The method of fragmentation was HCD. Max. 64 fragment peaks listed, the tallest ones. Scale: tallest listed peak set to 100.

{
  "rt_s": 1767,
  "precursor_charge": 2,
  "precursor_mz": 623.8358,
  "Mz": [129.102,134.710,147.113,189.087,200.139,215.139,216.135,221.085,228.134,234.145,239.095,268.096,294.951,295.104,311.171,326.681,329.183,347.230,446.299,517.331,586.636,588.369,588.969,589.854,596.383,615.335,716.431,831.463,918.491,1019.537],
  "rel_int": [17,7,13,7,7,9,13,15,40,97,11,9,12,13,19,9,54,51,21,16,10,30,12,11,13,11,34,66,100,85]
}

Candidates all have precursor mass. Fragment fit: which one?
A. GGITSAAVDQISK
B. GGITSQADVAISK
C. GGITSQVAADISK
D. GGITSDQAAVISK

Answer: D
Per candidate, the matched b and y ions number 8 for A, 9 for B, 8 for C and 12 for D.

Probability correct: 0.99
Annotation:
mz,ion
147.113,y(1)
234.145,y(2)
347.230,y(3)
446.299,y(4)
517.331,y(5)
588.369,y(6)
716.431,y(7)
831.463,y(8)
918.491,y(9)
1019.537,y(10)
228.134,b(3)
329.183,b(4)
129.102,y(1)-H2O
216.135,y(2)-H2O
311.171,b(4)-H2O
200.139,a(3)
189.087,TS internal
215.139,IT internal